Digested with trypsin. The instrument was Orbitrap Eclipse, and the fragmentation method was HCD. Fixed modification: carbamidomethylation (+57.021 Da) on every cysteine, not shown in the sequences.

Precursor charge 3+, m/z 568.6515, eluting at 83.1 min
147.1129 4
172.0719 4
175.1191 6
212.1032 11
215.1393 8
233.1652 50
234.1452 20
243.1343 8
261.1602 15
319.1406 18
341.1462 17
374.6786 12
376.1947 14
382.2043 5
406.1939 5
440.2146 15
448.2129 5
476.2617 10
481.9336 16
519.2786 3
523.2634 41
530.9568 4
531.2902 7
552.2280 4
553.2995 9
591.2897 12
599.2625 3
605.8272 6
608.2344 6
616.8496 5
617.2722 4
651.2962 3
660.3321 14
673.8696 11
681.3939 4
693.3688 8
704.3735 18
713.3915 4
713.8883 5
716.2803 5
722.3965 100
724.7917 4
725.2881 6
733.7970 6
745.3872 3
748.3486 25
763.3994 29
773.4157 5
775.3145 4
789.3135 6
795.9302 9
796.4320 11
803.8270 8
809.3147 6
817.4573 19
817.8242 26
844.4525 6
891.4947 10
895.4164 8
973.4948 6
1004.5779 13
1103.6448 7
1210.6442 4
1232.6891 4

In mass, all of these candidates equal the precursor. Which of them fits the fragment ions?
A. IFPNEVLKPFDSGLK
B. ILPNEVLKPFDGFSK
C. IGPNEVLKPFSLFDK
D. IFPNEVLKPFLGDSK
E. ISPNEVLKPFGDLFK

Option D, IFPNEVLKPFLGDSK. b and y ions that find a matching peak: 13 for A, 3 for B, 3 for C, 15 for D and 3 for E.

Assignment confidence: 99%
Ion assignments:
| m/z | ion |
|---|---|
| 147.1129 | y1 |
| 234.1452 | y2 |
| 406.1939 | y4 |
| 519.2786 | y5 |
| 763.3994 | y7 |
| 382.2043 | y7^2 |
| 891.4947 | y8 |
| 1004.5779 | y9 |
| 1103.6448 | y10 |
| 1232.6891 | y11 |
| 616.8496 | y11^2 |
| 673.8696 | y12^2 |
| 722.3965 | y13^2 |
| 481.9336 | y13^3 |
| 795.9302 | y14^2 |
| 530.9568 | y14^3 |
| 261.1602 | b2 |
| 745.3872 | y7-18 |
| 713.3915 | y13-18^2 |
| 713.8883 | y13-17^2 |
| 796.4320 | b7-17 |
| 233.1652 | a2 |
| 212.1032 | internal PN |
| 341.1462 | internal PNE |
| 440.2146 | internal PNEV |
| 553.2995 | internal PNEVL |
| 681.3939 | internal PNEVLK |
Probably co-isolated: CVQQTIEAIEENIR (3+, m/z 568.29): y1 175.1191, y4 531.2902, b5 617.2722, y5 660.3321, y6 773.4157, y7 844.4525, y8 973.4948